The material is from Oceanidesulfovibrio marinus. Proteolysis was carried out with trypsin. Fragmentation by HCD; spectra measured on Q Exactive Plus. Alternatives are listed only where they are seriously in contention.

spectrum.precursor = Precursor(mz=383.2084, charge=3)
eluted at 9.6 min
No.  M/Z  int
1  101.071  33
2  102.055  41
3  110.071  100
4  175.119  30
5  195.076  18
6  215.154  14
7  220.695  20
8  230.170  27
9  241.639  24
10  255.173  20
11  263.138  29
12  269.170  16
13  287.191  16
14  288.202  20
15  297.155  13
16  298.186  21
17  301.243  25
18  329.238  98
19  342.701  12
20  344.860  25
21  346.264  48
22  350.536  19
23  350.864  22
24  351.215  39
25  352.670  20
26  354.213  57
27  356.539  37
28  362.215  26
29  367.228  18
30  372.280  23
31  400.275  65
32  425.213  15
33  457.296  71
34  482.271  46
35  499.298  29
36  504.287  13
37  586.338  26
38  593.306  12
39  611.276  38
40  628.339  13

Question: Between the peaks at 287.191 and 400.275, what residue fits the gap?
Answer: Gap 113.084: leucine or isoleucine (L/I), residue mass 113.084.

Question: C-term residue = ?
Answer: Arginine, symbol R.

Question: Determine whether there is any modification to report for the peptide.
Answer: Yes. To be listed: a TMT 6/10/11-plex tag on the N-terminus.

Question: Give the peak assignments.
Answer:
y(1): 175.119
y(3): 425.213
y(5): 611.276
b(1): 287.191
b(2): 400.275
b(3)(2+): 269.170
a(2): 372.280
E immonium: 102.055
H immonium: 110.071
whole tag: 230.170

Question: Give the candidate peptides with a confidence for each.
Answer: (tmt)-GLHGESYR
How sure: 99%
Close rivals: n/a

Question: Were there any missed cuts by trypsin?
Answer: It has none.

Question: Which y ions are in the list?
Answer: y1, y3 and y5.

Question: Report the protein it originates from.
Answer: Beta-phosphoglucomutase (DQK91_13155, A0A6P1ZF19), residues 601 to 608.

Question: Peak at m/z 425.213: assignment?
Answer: Ion: y(3). m/z: 425.213. Corresponds to the last 3 residues (SYR), charge 1+.